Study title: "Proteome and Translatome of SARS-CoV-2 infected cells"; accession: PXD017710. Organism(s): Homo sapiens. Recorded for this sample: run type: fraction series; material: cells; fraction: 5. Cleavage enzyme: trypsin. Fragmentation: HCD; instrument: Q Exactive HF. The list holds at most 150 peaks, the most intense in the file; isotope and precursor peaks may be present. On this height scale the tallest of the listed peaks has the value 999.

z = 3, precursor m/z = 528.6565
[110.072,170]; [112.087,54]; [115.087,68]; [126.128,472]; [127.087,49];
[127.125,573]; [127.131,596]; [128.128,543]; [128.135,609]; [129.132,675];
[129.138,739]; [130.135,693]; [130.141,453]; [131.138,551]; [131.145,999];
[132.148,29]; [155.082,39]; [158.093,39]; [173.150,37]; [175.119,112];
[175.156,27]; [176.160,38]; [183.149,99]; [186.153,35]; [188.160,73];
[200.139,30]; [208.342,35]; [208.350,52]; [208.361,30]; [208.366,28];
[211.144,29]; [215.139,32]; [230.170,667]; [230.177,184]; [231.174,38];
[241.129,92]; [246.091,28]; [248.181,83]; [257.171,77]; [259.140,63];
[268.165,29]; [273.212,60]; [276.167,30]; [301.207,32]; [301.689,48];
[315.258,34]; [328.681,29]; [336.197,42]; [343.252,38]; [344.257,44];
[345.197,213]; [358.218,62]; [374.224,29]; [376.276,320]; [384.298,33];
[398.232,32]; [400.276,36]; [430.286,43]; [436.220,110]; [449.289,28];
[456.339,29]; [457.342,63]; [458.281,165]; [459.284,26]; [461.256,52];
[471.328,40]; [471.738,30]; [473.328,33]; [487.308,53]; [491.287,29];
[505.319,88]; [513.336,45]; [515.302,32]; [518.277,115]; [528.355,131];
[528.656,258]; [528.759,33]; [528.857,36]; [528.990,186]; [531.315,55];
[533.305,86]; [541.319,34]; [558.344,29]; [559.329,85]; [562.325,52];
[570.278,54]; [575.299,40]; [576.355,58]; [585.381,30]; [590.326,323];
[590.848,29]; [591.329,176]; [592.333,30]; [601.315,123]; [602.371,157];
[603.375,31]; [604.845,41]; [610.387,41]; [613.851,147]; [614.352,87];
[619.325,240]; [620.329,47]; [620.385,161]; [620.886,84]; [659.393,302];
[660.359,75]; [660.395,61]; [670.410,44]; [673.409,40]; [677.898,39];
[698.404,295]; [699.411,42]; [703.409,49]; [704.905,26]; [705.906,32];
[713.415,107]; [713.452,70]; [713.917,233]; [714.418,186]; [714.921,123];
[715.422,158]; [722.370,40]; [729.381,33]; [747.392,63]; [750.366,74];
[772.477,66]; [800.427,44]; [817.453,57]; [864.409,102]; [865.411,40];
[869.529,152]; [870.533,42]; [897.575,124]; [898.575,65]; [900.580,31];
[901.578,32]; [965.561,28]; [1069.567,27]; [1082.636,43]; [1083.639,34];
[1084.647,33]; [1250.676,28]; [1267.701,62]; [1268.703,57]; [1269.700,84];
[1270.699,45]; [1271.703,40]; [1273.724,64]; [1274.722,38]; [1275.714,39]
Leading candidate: (tmt)-DLTRPLGPEK(tmt), very high
Modifications: a TMT 6/10/11-plex tag on the N-terminus and a TMT 6/10/11-plex tag on K10 | Calculated monoisotopic mass: 1582.9448 Da | Intensity explained: 61% | Measured neutral mass: 1582.948 Da | Residues the ladder does not order: none
What each peak is:
- 112.087: imm(R-NH3)
- 126.128: tag reporter
- 127.125: tag reporter
- 127.131: tag reporter
- 128.128: tag reporter
- 128.135: tag reporter
- 129.132: tag reporter
- 129.138: tag reporter
- 130.135: tag reporter
- 130.141: tag reporter
- 131.138: tag reporter
- 131.145: tag reporter
- 132.148: tag reporter iso1
- 230.170: tag ion
- 231.174: tag ion iso1
- 268.165: internal-PLG
- 301.689: y3++
- 345.197: b1+
- 358.218: b4++
- 376.276: y1+
- 398.232: b5-NH3++
- 430.286: a2+
- 458.281: b2+
- 459.284: b2+ iso1
- 487.308: y2-H2O+
- 505.319: y2+
- 528.656: precursor+++
- 528.990: precursor+++ iso1
- 531.315: b8-H2O++
- 541.319: b3-H2O+
- 559.329: b3+
- 602.371: y3+
- 603.375: y3+ iso1
- 604.845: b9++
- 620.385: y9++
- 620.886: y9++ iso1
- 659.393: y4+
- 660.395: y4+ iso1
- 698.404: b4-NH3+
- 699.411: b4-NH3+ iso1
- 772.477: y5+
- 869.529: y6+
- 870.533: y6+ iso1
- 965.561: b7-NH3+